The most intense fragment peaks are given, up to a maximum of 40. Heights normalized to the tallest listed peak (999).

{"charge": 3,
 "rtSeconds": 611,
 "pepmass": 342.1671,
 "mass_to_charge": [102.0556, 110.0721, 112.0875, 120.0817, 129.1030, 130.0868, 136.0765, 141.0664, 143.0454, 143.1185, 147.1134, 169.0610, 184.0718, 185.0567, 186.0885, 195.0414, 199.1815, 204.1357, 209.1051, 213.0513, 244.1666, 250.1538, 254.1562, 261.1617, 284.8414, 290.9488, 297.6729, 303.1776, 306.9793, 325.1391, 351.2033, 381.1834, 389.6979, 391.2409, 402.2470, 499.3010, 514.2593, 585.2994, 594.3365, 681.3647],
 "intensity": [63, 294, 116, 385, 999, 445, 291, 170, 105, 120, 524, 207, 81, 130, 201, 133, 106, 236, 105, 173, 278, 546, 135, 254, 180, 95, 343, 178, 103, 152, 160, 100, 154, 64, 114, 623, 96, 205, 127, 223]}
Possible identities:
1) N(+0.98)NNSSRFGK (prob. 30%)
2) NN(+0.98)NSSRFGK (prob. 15%)
Same sequence; the site is what is uncertain.
Fragment annotation, taking the likeliest candidate:
ion	m/z
y1	147.1134
y2	204.1357
y3	351.2033
y4++	254.1562
y5	594.3365
y5++	297.6729
y6	681.3647
y1-H2O	129.1030
y1-NH3	130.0868
y7-NH3++	389.6979
b2-NH3	213.0513
immonium R-NH3	112.0875
immonium F	120.0817

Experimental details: In terms of species, the sample is from Homo sapiens. Dissociation method: HCD.